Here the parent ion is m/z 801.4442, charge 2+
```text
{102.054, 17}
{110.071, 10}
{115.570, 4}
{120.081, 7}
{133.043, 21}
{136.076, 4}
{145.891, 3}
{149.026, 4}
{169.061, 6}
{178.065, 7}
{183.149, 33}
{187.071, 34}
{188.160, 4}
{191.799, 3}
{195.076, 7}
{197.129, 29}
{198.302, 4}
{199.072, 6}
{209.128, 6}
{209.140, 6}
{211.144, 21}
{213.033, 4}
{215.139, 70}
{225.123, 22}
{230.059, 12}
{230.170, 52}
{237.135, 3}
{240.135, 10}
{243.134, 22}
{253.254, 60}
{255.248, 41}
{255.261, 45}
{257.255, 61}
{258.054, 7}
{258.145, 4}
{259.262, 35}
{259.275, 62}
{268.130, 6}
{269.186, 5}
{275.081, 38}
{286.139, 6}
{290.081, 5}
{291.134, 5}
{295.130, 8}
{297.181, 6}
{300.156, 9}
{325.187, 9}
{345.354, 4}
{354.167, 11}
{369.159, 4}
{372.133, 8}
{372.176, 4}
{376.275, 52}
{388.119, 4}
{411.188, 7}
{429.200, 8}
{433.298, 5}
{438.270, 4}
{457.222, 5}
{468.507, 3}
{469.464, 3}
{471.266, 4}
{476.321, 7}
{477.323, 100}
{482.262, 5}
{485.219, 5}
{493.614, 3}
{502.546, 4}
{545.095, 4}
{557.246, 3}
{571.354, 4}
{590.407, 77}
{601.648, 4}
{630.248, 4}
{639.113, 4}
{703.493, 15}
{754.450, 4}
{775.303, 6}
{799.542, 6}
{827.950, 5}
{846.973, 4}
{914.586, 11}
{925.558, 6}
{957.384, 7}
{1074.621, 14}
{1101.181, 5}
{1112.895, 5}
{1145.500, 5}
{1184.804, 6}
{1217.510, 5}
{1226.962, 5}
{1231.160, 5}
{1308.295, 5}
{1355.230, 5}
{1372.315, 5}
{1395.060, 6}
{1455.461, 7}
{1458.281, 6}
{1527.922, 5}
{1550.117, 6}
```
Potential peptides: {"ELEGVC(cam)NPIITK(tmt)": "confident"}
Modified residues: carbamidomethylation on C6 and a TMT 6/10/11-plex tag on K12; Monoisotopic mass: 1600.8697 Da; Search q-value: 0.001; Neutral mass: 1600.874 Da; Order not shown by the fragments: E1-L2, N7-P8
Explained peaks: 477.32 y2; 590.41 y3; 215.14 a2; 230.17 cleaved tag; 376.28 y1; 243.13 b2; 225.12 b2-H2O; 133.04 imm(C(cam)); 102.05 a1; 703.49 y4; 1074.62 y7; 354.17 b3-H2O; 914.59 y6; 325.19 NPI internal; 300.16 LEG internal; 372.13 C(cam)NP internal; 429.20 b4; 411.19 b4-H2O; 268.13 EGV-H2O internal; 286.14 EGV internal; 485.22 C(cam)NPI internal; 372.18 b3; 438.27 NPII internal

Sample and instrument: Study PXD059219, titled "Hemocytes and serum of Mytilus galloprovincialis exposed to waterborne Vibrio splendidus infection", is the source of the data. Source organism: Mytilus galloprovincialis. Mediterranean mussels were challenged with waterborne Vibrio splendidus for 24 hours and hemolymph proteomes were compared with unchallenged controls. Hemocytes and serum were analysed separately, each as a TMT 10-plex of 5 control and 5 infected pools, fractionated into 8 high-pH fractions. The protease here was trypsin. Which instrument? LTQ Orbitrap Elite.